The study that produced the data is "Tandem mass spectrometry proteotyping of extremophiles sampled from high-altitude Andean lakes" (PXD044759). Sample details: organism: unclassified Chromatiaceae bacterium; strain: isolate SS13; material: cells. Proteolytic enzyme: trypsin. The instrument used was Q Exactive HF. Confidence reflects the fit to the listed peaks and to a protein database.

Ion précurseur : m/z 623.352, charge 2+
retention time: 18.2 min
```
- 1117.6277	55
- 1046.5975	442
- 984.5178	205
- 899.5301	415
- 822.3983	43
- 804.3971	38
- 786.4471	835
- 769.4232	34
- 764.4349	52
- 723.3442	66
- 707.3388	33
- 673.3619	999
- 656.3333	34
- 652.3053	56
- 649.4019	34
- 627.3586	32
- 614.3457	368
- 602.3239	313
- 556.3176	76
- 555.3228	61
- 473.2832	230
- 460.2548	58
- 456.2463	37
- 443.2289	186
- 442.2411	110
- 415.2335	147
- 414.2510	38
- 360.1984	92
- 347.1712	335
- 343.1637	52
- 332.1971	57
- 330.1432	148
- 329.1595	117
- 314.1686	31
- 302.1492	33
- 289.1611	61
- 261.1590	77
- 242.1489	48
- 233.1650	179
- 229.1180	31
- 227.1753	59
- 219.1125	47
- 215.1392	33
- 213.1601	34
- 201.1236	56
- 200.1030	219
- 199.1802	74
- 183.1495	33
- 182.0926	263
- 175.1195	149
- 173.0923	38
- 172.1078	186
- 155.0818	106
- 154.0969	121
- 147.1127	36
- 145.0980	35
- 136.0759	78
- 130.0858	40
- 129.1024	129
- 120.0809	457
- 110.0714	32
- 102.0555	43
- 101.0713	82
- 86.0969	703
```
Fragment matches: y(6) = 673.3619; y(7) = 786.4471; imm(L/I) = 86.0969; imm(F) = 120.0809; y(9) = 1046.5975; y(8) = 899.5301; precursor-H2O²⁺ = 614.3457; b(3) = 347.1712; y(5) = 602.3239; b(2)-H2O = 182.0926; y(4) = 473.2832; b(2) = 200.1030; b(4)-NH3 = 443.2289; a(2) = 172.1078; internal FL-CO = 233.1650; y(1) = 175.1195; b(3)-NH3 = 330.1432; b(3)-H2O = 329.1595; b(4)-H2O = 442.2411; y(3) = 360.1984; a(1) = 101.0713; internal FL = 261.1590; b(5)-NH3 = 556.3176; internal LL-CO = 199.1802; y(2) = 289.1611; b(5)-H2O = 555.3228; internal LL = 227.1753; b(4) = 460.2548; internal AFL = 332.1971; y(10) = 1117.6277; internal AF = 219.1125; imm(E) = 102.0555; y(7)-NH3 = 769.4232; y(6)-NH3 = 656.3333; internal LAE = 314.1686
Sequence: QAFLLAELANR
Probability correct: 0.99
Not ruled out: none
Mods: none
Calculated monoisotopic mass: 1244.6877 Da
Intensity explained: 82%
Backbone bonds with an ion: 10 of 10
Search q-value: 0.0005
Neutral mass: 1244.689 Da